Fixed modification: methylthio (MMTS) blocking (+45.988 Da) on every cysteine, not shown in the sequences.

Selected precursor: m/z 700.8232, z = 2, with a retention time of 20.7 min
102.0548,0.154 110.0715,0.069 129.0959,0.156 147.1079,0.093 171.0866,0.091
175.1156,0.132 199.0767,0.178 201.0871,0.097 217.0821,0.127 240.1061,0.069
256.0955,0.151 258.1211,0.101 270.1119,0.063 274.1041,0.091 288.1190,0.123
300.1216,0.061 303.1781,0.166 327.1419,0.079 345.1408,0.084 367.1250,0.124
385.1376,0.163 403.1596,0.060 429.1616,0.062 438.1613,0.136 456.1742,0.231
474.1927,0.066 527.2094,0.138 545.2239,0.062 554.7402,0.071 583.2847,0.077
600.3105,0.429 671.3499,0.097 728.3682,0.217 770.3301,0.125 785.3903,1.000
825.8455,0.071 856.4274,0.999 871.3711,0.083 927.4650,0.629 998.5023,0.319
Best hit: EGSEAAAGGAPAEQR
Chance of being right: 99%
Next best: none in contention
Precursor error: -0.7 ppm; Explained intensity: 74%; Bond coverage: 9 of 14; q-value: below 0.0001; Measured neutral mass: 1399.632 Da; Order not fixed by the main ion series: E1-S3, P11-E13, Q14-R15
Fragment assignments: [(303.1781, "y2"), (600.3105, "y5"), (671.3499, "y6"), (728.3682, "y7"), (785.3903, "y8"), (856.4274, "y9"), (927.4650, "y10"), (998.5023, "y11"), (274.1041, "b3"), (545.2239, "b6"), (583.2847, "y5-NH3"), (256.0955, "b3-H2O"), (385.1376, "b4-H2O"), (456.1742, "b5-H2O"), (527.2094, "b6-H2O"), (102.0548, "a1"), (201.0871, "int EA"), (217.0821, "int SE"), (288.1190, "int SEA"), (345.1408, "int GSEA")]

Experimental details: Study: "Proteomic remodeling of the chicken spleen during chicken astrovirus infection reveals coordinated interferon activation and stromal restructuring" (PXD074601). This sample is of Gallus gallus origin. Sample conditions: strain: specific-pathogen-free White Leghorn; material: spleen; time: 4 days post-infection. Proteins were cut into peptides with trypsin. MS instrument: Q Exactive.